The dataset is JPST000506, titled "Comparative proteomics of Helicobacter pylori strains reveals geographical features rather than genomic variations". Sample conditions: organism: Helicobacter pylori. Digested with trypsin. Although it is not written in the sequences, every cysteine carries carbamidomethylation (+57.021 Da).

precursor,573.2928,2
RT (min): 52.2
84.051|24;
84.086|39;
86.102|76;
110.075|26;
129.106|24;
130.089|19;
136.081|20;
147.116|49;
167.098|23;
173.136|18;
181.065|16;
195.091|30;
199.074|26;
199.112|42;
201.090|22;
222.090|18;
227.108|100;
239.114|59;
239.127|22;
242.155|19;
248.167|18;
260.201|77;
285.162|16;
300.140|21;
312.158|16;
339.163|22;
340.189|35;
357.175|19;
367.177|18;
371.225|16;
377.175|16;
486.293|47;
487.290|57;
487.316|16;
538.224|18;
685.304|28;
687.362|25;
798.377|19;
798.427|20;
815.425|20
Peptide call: none found
Observed mass: 1144.571 Da